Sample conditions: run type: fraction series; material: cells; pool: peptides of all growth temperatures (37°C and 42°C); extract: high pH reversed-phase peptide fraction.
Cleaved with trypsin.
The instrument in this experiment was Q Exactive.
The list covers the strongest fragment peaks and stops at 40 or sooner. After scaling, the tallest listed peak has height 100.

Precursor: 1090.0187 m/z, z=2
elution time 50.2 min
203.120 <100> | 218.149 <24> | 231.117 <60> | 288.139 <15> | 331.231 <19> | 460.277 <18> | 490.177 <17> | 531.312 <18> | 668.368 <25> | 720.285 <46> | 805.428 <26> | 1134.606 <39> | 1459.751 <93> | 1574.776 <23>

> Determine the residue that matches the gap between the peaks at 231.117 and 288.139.
The separation is 57.022, consistent with glycine (G) at residue mass 57.021.

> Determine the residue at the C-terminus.
K = lysine.

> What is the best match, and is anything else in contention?
  MVGTTDDPIDSLEHHAEIAK (high, 99%)

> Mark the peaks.
203.12 -> a2+, 218.15 -> y2+, 231.12 -> b2+, 288.14 -> b3+, 331.23 -> y3+, 460.28 -> y4+, 531.31 -> y5+, 668.37 -> y6+, 720.29 -> b7+, 805.43 -> y7+, 1459.75 -> y13+, 1574.78 -> y14+